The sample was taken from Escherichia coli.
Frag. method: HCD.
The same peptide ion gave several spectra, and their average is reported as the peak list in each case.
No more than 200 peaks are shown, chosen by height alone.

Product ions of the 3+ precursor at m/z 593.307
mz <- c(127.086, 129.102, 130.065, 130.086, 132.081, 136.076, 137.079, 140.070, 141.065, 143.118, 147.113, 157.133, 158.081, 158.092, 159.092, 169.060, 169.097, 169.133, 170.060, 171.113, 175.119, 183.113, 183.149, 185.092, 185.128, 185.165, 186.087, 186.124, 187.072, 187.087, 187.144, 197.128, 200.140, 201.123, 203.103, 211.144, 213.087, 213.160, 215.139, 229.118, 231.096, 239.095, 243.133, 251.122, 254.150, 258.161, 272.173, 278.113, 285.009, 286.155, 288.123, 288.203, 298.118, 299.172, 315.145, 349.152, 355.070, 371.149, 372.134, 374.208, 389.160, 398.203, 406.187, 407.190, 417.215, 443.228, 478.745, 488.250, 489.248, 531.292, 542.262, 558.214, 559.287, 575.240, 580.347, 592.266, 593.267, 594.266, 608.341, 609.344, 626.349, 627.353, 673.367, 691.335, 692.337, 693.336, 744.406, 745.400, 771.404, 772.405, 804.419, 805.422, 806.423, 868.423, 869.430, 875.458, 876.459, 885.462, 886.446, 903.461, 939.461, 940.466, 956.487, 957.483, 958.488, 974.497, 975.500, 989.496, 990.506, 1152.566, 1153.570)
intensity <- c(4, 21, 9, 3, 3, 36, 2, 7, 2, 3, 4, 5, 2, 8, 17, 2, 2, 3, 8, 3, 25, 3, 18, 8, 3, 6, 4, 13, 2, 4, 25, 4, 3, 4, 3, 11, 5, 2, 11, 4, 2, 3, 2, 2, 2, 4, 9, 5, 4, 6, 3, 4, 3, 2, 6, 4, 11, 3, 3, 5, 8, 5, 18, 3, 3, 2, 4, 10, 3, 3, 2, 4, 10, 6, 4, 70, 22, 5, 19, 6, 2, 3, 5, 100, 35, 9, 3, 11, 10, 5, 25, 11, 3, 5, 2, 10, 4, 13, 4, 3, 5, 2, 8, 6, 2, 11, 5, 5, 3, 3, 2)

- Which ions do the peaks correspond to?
    175.119 y1+
  406.187 y3+
  691.335 y5+
  804.419 y6+
  875.458 y7+
  989.496 y8+
  1152.566 y9+
  231.096 b2+
  288.123 b3+
  626.349 b6+
  903.461 b8+
  974.497 b9+
  158.092 y1-NH3+
  389.160 y3-NH3+
  575.240 y4-NH3+
  213.087 b2-H2O+
  398.203 b4-H2O+
  608.341 b6-H2O+
  771.404 b7-H2O+
  885.462 b8-H2O+
  886.446 b8-NH3+
  443.228 b8-H2O++
  956.487 b9-H2O+
  478.745 b9-H2O++
  203.103 a2+
  157.133 internal-AI-CO
  183.149 internal-PI-CO
  185.128 internal-AI
  185.165 internal-IV-CO
  186.087 internal-NA
  186.124 internal-GK
  211.144 internal-PI
  213.160 internal-IV
  258.161 internal-VW-CO
  278.113 internal-YN
  286.155 internal-VW
  299.172 internal-NAI
  315.145 internal-WQ
  349.152 internal-YNA
  374.208 internal-PIY
  488.250 internal-PIYN
  559.287 internal-PIYNA
  136.076 Imm-Y
  159.092 Imm-W
  137.079 Imm-Y 13C
  407.190 y3+ 13C
  489.248 internal-PIYN 13C
  609.344 b6-H2O+ 13C
  692.337 y5+ 13C
  693.336 y5+ 13C2
  772.405 b7-H2O+ 13C
  805.422 y6+ 13C
  806.423 y6+ 13C2
  876.459 y7+ 13C
  957.483 b9-H2O+ 13C
  958.488 b9-H2O+ 13C2
  975.500 b9+ 13C
  990.506 y8+ 13C
  1153.570 y9+ 13C

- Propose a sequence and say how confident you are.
  ETGKPIYNAIVWQCR
Confidence: 0.99